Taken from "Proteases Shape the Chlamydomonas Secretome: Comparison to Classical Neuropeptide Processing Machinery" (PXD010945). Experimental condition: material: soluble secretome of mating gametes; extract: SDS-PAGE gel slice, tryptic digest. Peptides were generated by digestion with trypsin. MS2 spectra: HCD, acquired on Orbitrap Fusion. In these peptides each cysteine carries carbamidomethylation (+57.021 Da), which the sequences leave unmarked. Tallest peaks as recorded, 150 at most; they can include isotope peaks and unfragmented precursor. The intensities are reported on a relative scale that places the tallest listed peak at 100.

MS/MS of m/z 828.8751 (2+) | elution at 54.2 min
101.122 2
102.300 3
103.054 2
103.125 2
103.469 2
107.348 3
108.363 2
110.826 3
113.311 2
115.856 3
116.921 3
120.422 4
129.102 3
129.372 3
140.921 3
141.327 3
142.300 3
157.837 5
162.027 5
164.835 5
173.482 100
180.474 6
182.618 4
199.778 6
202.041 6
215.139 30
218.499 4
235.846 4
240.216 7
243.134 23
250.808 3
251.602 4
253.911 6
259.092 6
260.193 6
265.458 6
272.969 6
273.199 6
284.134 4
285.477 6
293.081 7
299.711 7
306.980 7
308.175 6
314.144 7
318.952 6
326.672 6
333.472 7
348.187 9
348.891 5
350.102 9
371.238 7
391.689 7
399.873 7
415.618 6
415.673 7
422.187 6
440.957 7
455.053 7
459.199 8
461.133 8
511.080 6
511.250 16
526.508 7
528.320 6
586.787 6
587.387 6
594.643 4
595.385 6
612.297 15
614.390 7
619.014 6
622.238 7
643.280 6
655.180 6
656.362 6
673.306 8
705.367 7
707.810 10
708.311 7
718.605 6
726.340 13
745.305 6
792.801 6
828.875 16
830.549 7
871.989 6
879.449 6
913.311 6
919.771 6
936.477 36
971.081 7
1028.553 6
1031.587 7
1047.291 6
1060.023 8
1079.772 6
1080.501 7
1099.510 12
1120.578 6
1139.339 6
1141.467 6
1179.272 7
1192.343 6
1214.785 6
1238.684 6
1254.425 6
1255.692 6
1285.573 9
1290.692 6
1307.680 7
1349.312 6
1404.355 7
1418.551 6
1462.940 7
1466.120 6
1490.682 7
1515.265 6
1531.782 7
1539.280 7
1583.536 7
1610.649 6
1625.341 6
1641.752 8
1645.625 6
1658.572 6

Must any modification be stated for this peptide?
Yes; dioxidation on M6.

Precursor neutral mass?
1655.736 Da. Working: subtract the proton mass 1.00728 from the m/z, then multiply by 2.

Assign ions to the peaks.
348.187 -> y3, 511.250 -> y4, 612.297 -> y5, 726.340 -> y6, 936.477 -> y8, 1099.510 -> y9, 1285.573 -> y11, 707.810 -> y12++, 243.134 -> b2, 129.102 -> y1-H2O, 215.139 -> a2, 828.875 -> precursor++, 350.102 -> int(GEM[Dioxidation]), 708.311 -> y12++ isotope

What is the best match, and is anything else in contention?
LEEGEM[Dioxidation]PLNTYSNK, probability 90%